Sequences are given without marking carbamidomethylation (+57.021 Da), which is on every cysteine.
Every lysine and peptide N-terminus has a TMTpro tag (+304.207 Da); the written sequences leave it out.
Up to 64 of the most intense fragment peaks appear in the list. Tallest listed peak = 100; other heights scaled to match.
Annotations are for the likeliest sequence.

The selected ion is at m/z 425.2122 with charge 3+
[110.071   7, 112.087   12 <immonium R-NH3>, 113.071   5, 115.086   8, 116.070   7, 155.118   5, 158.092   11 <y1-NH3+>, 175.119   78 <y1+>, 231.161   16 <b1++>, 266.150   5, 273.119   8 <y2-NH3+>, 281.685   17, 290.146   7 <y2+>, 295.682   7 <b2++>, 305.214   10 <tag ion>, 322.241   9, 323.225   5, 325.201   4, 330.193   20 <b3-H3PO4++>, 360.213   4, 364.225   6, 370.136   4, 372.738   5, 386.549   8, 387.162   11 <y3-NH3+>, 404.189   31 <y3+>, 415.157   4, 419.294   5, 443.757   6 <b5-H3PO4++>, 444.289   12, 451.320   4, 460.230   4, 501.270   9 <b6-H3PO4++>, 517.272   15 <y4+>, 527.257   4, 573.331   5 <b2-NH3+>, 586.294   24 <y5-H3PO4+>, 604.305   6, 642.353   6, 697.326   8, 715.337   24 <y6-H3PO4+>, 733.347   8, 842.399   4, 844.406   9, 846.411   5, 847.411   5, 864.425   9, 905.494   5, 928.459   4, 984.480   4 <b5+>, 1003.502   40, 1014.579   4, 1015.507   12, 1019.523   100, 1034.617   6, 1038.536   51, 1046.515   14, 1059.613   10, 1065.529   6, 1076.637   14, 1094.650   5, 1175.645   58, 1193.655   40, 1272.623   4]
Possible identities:
  RES[+79.9663]INDR (0.99)
Calculated mass: 1272.6148 Da | Mass error: -0.0 ppm | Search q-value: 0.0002 | From protein: Tyrosine-protein kinase BAZ1B (Baz1b, Q9Z277) | Residues: 187-193 | Measured neutral mass: 1272.615 Da | Residues whose order the peaks leave open: none

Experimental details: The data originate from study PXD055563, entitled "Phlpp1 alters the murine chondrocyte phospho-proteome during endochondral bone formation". This one is from Mus musculus. Cleaved with trypsin. The peptides were measured on Orbitrap Fusion Lumos.